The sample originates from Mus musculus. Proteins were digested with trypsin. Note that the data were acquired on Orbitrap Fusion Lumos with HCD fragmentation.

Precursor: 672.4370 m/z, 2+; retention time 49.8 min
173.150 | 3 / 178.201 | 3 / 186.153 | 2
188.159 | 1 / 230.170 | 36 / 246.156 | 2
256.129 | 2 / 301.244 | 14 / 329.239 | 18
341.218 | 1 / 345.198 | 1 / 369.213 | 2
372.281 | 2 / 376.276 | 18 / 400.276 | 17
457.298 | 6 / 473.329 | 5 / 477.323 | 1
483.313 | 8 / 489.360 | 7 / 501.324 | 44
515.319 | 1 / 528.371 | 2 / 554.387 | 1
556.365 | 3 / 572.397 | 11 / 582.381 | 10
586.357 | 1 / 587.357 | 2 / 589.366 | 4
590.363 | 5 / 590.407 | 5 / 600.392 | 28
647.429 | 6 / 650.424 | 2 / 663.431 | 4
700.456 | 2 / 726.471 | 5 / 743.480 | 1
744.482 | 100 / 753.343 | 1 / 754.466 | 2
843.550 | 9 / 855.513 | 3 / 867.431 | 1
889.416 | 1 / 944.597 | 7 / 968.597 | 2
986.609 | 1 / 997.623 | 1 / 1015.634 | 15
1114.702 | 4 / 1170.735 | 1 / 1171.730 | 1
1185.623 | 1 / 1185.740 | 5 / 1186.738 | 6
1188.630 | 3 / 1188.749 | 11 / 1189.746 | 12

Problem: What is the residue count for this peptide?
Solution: The peptide has 9 residues.

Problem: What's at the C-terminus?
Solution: Lysine, K.

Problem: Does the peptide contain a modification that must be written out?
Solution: Yes, this peptide carries a TMT 6/10/11-plex tag on the N-terminus and a TMT 6/10/11-plex tag on K9.

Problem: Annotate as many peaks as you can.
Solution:
intact tag: 230.17
int PGT: 256.13
a1+: 301.24
b1+: 329.24
int ATVP: 369.21
a2+: 372.28
y1+: 376.28
b2+: 400.28
a3+: 473.33
b3-H2O+: 483.31
y2+: 489.36
b3+: 501.32
y3-H2O+: 572.40
b4-H2O+: 582.38
y3+: 590.41
b4+: 600.39
y4+: 647.43
parent-H2O++: 663.43
y5-H2O+: 726.47
y5+: 744.48
b6+: 754.47
y6+: 843.55
b7+: 855.51
y7+: 944.60
b8+: 968.60
y8-H2O+: 997.62
y8+: 1015.63

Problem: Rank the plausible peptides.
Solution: [TMT6plex]-VATVPGTLK[TMT6plex] (99%)

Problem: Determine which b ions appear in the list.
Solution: b1, b2, b3, b4, b6, b7 and b8.